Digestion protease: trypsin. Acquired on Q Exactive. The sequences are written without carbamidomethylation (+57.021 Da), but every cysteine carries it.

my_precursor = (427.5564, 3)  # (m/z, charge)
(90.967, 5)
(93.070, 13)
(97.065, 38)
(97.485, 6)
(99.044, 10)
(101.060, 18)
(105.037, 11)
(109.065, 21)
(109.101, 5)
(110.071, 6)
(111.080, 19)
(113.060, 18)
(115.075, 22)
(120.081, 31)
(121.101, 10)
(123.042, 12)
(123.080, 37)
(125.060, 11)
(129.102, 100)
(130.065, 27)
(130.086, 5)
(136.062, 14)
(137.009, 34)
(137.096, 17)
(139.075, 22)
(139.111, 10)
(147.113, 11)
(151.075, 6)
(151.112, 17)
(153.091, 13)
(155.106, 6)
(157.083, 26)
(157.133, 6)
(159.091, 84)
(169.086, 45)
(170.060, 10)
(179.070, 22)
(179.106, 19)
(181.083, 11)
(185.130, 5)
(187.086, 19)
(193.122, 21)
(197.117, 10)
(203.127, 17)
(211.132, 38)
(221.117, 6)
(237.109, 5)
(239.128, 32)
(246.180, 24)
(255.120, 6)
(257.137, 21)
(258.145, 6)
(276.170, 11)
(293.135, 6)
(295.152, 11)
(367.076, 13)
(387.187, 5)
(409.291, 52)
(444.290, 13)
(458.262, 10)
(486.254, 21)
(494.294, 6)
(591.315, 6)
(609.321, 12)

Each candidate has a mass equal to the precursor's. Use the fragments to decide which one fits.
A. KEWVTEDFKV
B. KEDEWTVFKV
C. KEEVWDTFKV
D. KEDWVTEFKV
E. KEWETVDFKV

Candidate C: KEEVWDTFKV. Matches among the b and y ions: 2 for A, 3 for B, 6 for C, 3 for D and 2 for E.

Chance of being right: 99%
What each peak is:
120.081,imm. F
159.091,imm. W
246.180,y2
258.145,b2
387.187,b3
458.262,a4
486.254,b4
494.294,y4
591.315,y5-H2O
609.321,y5